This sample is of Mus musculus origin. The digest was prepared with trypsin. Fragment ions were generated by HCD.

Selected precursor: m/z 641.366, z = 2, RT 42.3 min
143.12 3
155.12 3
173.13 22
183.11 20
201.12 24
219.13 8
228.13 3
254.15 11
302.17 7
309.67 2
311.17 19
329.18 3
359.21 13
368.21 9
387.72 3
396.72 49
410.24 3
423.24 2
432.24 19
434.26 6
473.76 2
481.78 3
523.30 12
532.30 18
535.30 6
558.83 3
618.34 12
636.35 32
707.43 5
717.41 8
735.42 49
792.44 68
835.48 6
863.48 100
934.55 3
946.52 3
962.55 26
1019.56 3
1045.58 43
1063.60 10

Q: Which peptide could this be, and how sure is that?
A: (tmtpro)-ETTVGAVTVT
Conf.: firm

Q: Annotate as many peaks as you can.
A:
201.12 y2-18
219.13 y2
228.13 internal VGA
302.17 y3-18
329.18 internal TVGA
434.26 b1
535.30 b2
618.34 b3-18
636.35 b3
707.43 a4
717.41 b4-18
735.42 b4
792.44 b5
835.48 a6
863.48 b6
934.55 a7
962.55 b7
1045.58 b8-18
1063.60 b8

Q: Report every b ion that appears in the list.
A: b1, b2, b3, b4, b5, b6, b7 and b8.

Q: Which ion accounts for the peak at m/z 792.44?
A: m/z 792.44 is due to b5, that is, the first 5 residues (ETTVG), charge 1+.